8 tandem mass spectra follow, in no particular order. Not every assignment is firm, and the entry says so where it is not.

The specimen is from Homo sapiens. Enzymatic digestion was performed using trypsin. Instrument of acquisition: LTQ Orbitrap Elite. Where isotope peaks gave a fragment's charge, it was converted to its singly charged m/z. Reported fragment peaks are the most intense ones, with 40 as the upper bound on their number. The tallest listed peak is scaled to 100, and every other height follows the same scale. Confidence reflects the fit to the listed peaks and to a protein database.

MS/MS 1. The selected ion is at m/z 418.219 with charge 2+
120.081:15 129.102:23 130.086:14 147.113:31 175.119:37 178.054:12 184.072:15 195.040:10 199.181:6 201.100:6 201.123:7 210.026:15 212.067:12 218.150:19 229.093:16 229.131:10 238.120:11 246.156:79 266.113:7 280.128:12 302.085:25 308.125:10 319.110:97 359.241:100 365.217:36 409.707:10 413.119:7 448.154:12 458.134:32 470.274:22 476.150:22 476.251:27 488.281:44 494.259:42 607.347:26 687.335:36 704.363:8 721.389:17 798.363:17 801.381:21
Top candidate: NNLEFAK (0.99)
Formula: C37H58N10O12 | Backbone bonds with an ion: 6 of 6 | Specificity: one end was not made by the enzyme | Residues the ladder does not order: none
Matched peaks: immonium F = 120.081; y1-H2O = 129.102; y1-NH3 = 130.086; y1 = 147.113; a2 = 201.100; y2-NH3 = 201.123; b2-NH3 = 212.067; y2 = 218.150; b2 = 229.093; y3 = 365.217; prec-NH3^2 = 409.707; y4-H2O = 476.251; y4 = 494.259; y5 = 607.347; y6-NH3 = 704.363; y6 = 721.389

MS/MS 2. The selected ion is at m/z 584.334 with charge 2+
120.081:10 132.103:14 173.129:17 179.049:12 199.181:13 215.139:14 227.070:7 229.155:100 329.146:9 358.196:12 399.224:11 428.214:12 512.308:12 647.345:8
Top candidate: ILDAVVAQEPL (0.85)
Formula: C53H90N12O17 | Backbone bonds with an ion: 4 of 10 | Specificity: one end was not made by the enzyme | Residues the ladder does not order: I1-V5, V6-Q8
Matched peaks: y1 = 132.103; a2 = 199.181; y2 = 229.155; internal AQE = 329.146; y3 = 358.196; internal LDAV = 399.224; internal VAQE = 428.214; b5 = 512.308

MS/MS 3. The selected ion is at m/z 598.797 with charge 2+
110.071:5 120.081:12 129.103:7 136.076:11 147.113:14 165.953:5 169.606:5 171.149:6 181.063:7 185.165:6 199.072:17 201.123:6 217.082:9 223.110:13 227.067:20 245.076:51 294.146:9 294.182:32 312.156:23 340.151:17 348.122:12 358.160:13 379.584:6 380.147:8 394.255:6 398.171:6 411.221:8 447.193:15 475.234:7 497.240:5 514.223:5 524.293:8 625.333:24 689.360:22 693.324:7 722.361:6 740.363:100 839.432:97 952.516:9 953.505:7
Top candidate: EDIVDTMVFK (0.99)
Formula: C53H85N11O18S | Backbone bonds with an ion: 7 of 9 | Residues the ladder does not order: E1-D2, M7-V8
Matched peaks: immonium F = 120.081; y1-H2O = 129.103; y1 = 147.113; a2 = 217.082; b2-H2O = 227.067; b2 = 245.076; y2 = 294.182; b3-H2O = 340.151; internal DTM = 348.122; b3 = 358.160; internal VDTM = 447.193; y4 = 524.293; y5 = 625.333; y6-H2O = 722.361; y6 = 740.363; y7 = 839.432; y8 = 952.516

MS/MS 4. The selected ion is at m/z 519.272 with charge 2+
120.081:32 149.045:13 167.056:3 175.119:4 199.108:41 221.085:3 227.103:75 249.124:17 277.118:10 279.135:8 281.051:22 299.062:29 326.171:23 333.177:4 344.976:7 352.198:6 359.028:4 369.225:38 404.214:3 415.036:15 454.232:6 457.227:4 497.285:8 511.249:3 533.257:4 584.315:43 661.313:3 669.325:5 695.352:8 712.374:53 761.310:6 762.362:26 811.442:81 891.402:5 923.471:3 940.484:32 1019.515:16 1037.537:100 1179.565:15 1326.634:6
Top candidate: PEVQSQPPR (0.99)
Formula: C44H72N14O15 | Backbone bonds with an ion: 7 of 8 | Residues the ladder does not order: none
Matched peaks: y1 = 175.119; a2 = 199.108; b2 = 227.103; b3 = 326.171; y3-NH3 = 352.198; y3 = 369.225; b4 = 454.232; y4 = 497.285; y5 = 584.315; b6 = 669.325; y6-NH3 = 695.352; y6 = 712.374; y7 = 811.442; y8 = 940.484; prec = 1037.537

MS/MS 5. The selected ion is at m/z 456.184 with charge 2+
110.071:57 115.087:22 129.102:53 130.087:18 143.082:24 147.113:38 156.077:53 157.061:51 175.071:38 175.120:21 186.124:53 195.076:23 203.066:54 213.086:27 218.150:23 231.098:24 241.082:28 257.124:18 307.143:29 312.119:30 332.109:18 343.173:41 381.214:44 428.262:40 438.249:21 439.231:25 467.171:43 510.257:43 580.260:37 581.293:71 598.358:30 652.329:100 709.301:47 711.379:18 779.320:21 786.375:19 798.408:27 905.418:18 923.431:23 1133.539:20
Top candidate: SDELC(cam)C(cam)K (0.99)
Formula: C34H58N10O15S2 | Backbone bonds with an ion: 5 of 6 | Specificity: one end was not made by the enzyme | Residues the ladder does not order: S1-D2
Matched peaks: y1-H2O = 129.102; y1-NH3 = 130.087; y1 = 147.113; a2 = 175.071; b2 = 203.066; y2 = 307.143; b3 = 332.109; y3 = 467.171; y4 = 580.260; y5 = 709.301

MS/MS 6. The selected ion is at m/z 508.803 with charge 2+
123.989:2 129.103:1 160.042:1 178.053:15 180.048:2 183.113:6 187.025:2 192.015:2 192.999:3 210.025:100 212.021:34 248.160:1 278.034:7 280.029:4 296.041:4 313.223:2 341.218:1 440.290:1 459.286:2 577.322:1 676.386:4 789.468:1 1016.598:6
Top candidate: VLQVTETVK (0.65); else LNILDTLSK (0.05)
Another sequence also explains some of the peaks.
Matched peaks, assuming the first: y1-H2O = 129.103; a3 = 313.223; b3 = 341.218; b4 = 440.290; y5 = 577.322; y6 = 676.386; prec = 1016.598

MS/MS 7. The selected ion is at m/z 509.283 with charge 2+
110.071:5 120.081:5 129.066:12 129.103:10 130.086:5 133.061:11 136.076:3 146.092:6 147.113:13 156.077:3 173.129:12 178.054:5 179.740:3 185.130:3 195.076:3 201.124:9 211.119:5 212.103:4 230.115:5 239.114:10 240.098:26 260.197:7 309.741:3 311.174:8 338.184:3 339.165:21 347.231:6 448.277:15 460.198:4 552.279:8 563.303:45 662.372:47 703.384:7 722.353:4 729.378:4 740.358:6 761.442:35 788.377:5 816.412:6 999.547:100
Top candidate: QQVVDTSLK (0.99)
Formula: C43H76N12O16 | Backbone bonds with an ion: 7 of 8 | Specificity: one end was not made by the enzyme | Residues the ladder does not order: none
Matched peaks: y1-H2O = 129.103; y1-NH3 = 130.086; y1 = 147.113; internal SL-CO = 173.129; internal SL = 201.124; b2-H2O = 239.114; b2-NH3 = 240.098; y2 = 260.197; b3-H2O = 338.184; b3-NH3 = 339.165; y3 = 347.231; y4 = 448.277; b5-H2O = 552.279; y5 = 563.303; y6 = 662.372; b7-H2O = 740.358; y7 = 761.442

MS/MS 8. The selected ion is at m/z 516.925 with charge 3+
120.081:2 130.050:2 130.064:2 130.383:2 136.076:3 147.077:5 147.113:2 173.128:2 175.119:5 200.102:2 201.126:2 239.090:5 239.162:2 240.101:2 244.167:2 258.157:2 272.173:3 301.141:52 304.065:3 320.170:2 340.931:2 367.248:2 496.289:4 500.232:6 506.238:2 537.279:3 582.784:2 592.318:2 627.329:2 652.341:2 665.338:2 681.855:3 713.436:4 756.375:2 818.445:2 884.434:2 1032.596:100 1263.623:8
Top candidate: RPLEMEQQQAYR (0.90)
Formula: C65H105N21O21S | Backbone bonds with an ion: 7 of 11 | Residues the ladder does not order: R1-L3, Q9-Y11
Matched peaks: immonium Y = 136.076; y1 = 175.119; b3 = 367.248; b4 = 496.289; y4 = 537.279; b5 = 627.329; y5 = 665.338; b6 = 756.375; b7 = 884.434